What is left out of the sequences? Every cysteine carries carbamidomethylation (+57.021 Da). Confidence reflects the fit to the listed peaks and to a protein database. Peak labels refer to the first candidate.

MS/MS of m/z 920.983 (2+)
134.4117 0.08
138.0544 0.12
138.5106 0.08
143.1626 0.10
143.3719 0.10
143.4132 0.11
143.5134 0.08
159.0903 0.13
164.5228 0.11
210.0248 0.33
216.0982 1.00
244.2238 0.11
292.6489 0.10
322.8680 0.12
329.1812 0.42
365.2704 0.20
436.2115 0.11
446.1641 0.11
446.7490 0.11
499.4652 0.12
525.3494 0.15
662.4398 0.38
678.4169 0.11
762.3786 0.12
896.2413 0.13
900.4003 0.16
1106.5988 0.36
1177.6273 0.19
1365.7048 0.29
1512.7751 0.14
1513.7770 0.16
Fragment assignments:
365.2704  y3
662.4398  y6
1106.5988  y10
1177.6273  y11
1365.7048  y13
1512.7751  y14
216.0982  b2
329.1812  b3
1513.7770  y14 isotope
Peptide call: SQIFSTASDNQPTVTIK[+4.0251]
Reliability: 0.90
PTMs: a SILAC label on K17; Elemental formula: C79H125[2H]4N21O29; Protein's organism: Homo sapiens; Observed mass: 1839.951 Da

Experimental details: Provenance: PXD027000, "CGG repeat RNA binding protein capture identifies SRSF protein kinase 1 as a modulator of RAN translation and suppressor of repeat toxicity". The sample was prepared from Homo sapiens. Triplex SILAC HEK293T, PP7-tagged RNA baits captured with PCP-3xFLAG on M2 FLAG beads; on-bead DTT reduction and trypsin digestion; 50 cm PepMap C18 nano-LC, 180 min gradient; Orbitrap Fusion. Proteins were subjected to digestion with trypsin. Spectra were recorded on Orbitrap Fusion using HCD fragmentation.